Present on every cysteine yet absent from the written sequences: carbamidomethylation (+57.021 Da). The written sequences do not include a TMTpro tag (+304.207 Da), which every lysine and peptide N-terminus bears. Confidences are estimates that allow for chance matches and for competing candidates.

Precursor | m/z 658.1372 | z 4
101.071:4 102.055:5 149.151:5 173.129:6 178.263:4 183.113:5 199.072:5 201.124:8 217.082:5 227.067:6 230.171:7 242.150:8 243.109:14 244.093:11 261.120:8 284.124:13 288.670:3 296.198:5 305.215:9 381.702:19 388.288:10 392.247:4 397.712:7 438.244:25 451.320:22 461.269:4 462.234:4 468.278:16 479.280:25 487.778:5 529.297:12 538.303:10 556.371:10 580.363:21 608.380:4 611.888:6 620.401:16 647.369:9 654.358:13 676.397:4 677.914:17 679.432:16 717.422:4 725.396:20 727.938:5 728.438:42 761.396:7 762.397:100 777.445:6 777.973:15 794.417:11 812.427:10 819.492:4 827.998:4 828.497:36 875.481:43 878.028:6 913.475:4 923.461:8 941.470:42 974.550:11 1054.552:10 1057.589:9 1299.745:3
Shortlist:
1. SSPADLVTVTDQKVEK, 99%
Mods: only the fixed ones
Chemical formula: C97[13C]21H200N22[15N]6O37
Calculated monoisotopic mass: 2628.5156 Da
Error: +1.6 ppm
Explained intensity: 61%
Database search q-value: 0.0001
Protein match: Inositol monophosphatase 1 (Impa1, O55023)
Protein's organism: Mus musculus
Measured neutral mass: 2628.520 Da
Stretches of unproven order: P3-A4
Fragment matches:
101.071 4 imm. Q
102.055 5 imm. E
149.151 5 none
173.129 6 internal-VT-CO
178.263 4 none
183.113 5 internal-VT-H2O
199.072 5 internal-TD-H2O
201.124 8 internal-VT
217.082 5 internal-TD
227.067 6 none
230.171 7 none
242.150 8 none
243.109 14 none
244.093 11 internal-DQ
261.120 8 none
284.124 13 internal-PAD
288.670 3 none
296.198 5 none
305.215 9 intact tag
381.702 19 none
388.288 10 none
392.247 4 b1
397.712 7 none
438.244 25 none
451.320 22 y1
461.269 4 b2-H2O
462.234 4 none
468.278 16 none
479.280 25 b2
487.778 5 none
529.297 12 none
538.303 10 none
556.371 10 y4++
580.363 21 y2
608.380 4 none
611.888 6 y5-NH3++
620.401 16 y5++
647.369 9 b4
654.358 13 none
676.397 4 internal-DQK
677.914 17 y6++
679.432 16 y3
717.422 4 none
725.396 20 none
727.938 5 none
728.438 42 y7++
761.396 7 none
762.397 100 b5
777.445 6 internal-TDQK
777.973 15 y8++
794.417 11 none
812.427 10 none
819.492 4 y9-H2O++
827.998 4 none
828.497 36 y9++
875.481 43 b6
878.028 6 y10++
913.475 4 none
923.461 8 none
941.470 42 none
974.550 11 b7
1054.552 10 none
1057.589 9 b8-H2O
1299.745 3 none

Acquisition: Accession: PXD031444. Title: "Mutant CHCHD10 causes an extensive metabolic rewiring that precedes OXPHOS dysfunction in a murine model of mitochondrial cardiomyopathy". Origin (species): Mus musculus. Sample conditions: material: heart. Proteolytic enzyme: trypsin. Fragmentation: HCD; instrument: Orbitrap Fusion Lumos.